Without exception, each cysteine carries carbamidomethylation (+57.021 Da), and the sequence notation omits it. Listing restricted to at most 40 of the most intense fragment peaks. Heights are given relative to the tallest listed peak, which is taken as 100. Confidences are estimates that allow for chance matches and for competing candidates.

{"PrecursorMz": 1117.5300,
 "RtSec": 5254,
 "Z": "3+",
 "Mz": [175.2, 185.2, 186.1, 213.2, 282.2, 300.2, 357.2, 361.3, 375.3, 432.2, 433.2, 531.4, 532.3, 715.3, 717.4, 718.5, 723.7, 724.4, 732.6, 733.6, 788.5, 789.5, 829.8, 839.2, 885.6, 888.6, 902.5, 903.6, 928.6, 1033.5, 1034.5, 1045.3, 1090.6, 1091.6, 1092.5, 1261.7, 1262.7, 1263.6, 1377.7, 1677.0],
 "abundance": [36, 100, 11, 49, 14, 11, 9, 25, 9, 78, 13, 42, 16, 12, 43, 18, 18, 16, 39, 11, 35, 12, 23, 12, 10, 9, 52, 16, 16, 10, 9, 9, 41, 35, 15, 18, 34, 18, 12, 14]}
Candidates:
#1 MPVPRFCEDAEDVAGQQLWAFSVSPGLGMR (60%)
#2 something unlisted (40%)
Ions assigned:
175.2,y1
717.4,y7
1677.0,y15
839.2,y15(2+)
213.2,b4(2+)
888.6,b7
724.4,b12(2+)
885.6,y9-18
1033.5,y10-17
300.2,a3
718.5,y7 13C

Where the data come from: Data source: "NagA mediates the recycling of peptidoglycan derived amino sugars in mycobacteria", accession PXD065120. The sample is from Mycolicibacterium smegmatis. The sample: material: whole cells; medium: Middlebrook 7H9; time: mid-exponential phase (OD600 0.8); genotype: wild type. Proteins were proteolysed with trypsin. Tandem mass spectra were obtained on Orbitrap Fusion. Fragment masses are of low resolution, good to about 0.5 m/z.